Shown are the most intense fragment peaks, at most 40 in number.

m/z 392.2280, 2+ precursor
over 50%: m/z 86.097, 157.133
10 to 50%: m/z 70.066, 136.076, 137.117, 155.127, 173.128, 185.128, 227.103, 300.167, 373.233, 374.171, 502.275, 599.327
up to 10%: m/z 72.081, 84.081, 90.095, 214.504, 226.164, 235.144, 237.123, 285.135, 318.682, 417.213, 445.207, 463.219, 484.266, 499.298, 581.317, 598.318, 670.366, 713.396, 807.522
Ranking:
1) LAPEFAK[Label:13C(6)15N(2)] [99%]
Calculated mass: 782.4418 Da; Mass error: -0.4 ppm; Explained intensity: 83%; Precursor neutral mass: 782.441 Da; Stretches of unproven order: none
Identified fragments: P immonium at 70.066; L/I immonium at 86.097; y1-18 at 137.117; y1 at 155.127; a2 at 157.133; b2 at 185.128; y2 at 226.164; internal-PE at 227.103; y5^2 at 300.167; y3 at 373.233; internal-PEF at 374.171; internal-APEF at 445.207; y4-18 at 484.266; y4 at 502.275; y5-18 at 581.317; y5 at 599.327; y6 at 670.366

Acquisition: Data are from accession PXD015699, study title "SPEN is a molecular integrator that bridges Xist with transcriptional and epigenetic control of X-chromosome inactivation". Sample from Mus musculus. Nuclear extracts from 50 million cells, sonication and Benzonase digestion, overnight GFP-trap magnetic agarose immunoprecipitation, five washes. Digestion: trypsin. The instrument was Q Exactive HF-X, and the fragmentation method was HCD.